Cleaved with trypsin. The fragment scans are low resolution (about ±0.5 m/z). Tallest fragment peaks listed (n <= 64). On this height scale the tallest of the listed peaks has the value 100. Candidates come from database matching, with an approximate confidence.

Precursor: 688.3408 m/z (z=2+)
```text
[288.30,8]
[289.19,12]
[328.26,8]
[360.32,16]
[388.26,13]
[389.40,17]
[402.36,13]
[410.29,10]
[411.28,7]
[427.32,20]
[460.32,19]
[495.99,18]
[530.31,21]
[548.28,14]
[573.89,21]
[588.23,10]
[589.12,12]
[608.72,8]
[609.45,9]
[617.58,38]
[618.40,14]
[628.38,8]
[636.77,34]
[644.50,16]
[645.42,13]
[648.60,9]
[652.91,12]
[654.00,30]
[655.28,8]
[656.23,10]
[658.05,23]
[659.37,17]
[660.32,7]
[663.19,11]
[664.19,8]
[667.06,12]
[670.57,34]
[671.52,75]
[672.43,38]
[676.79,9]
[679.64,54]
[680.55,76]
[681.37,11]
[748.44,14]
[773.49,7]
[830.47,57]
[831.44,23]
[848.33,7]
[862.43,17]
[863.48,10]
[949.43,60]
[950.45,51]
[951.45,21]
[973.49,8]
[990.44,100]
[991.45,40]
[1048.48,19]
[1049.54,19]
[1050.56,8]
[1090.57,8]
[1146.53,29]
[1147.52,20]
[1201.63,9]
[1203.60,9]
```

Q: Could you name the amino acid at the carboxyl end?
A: Residue: arginine (R).

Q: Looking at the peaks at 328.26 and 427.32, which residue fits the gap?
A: Taking the difference yields 99.06, in agreement with valine (V), residue mass 99.07.

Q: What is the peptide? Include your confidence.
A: AAGQVSNC[+57.0215]QATLR
Confidence: 99%

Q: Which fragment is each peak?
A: y2 at 288.30, b4 at 328.26, y3 at 389.40, b5-NH3 at 410.29, b5 at 427.32, y4 at 460.32, y5 at 588.23, y11++ at 617.58, b7 at 628.38, y12++ at 652.91, precursor-H2O++ at 679.64, y6 at 748.44, y7 at 862.43, y7 13C at 863.48, y8 at 949.43, y9 at 1048.48, b12 at 1201.63

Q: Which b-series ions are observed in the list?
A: b4, b5, b7 and b12.

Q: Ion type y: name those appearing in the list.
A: y2, y3, y4, y5, y6, y7, y8, y9, y11 and y12.

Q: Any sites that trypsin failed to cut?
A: None.